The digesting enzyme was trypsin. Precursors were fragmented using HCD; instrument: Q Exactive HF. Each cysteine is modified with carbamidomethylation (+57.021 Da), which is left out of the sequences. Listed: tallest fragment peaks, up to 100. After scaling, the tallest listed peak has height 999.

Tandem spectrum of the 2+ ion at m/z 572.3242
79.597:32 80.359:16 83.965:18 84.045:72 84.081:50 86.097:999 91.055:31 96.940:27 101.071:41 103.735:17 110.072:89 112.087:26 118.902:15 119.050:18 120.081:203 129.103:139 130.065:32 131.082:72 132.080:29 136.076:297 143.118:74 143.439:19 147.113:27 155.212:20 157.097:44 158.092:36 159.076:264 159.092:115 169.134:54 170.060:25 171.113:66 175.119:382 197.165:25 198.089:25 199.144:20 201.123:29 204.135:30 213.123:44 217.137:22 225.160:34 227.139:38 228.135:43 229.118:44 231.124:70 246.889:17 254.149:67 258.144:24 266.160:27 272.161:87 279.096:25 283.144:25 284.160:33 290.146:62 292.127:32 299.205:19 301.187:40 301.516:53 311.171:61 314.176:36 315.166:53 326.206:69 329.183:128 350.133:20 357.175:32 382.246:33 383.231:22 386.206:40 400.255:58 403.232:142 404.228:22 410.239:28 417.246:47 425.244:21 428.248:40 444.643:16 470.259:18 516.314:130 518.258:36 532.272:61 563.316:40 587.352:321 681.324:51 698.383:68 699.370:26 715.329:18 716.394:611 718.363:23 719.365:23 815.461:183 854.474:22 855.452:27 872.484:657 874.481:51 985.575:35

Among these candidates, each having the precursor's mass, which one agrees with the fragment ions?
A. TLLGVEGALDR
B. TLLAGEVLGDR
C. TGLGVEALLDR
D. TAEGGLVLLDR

Answer C: TGLGVEALLDR.

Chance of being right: 99%
Peaks accounted for:
| m/z | ion |
|---|---|
| 86.097 | imm(L/I) |
| 872.484 | y8 |
| 716.394 | y6 |
| 175.119 | y1 |
| 587.352 | y5 |
| 159.076 | b2 |
| 815.461 | y7 |
| 403.232 | y3 |
| 129.103 | internal-GV-CO |
| 516.314 | y4 |
| 329.183 | b4 |
| 272.161 | b3 |
| 143.118 | internal-GL-CO |
| 84.045 | imm(E-H2O) |
| 131.082 | a2 |
| 698.383 | y6-H2O |
| 254.149 | b3-H2O |
| 171.113 | internal-GL |
| 290.146 | y2 |
| 311.171 | b4-H2O |
| 400.255 | a5 |
| 157.097 | internal-GV |
| 229.118 | internal-VE |
| 228.135 | internal-GLG |
| 428.248 | b5 |
| 563.316 | precursor-H2O++ |
| 301.187 | a4 |
| 386.206 | y3-NH3 |
| 158.092 | y1-NH3 |
| 985.575 | y9 |
| 357.175 | internal-GVEA |
| 201.123 | internal-VE-CO |
| 410.239 | b5-H2O |
| 855.452 | y8-NH3 |
| 112.087 | imm(R-NH3) |
| 699.370 | y6-NH3 |
| 854.474 | y8-H2O |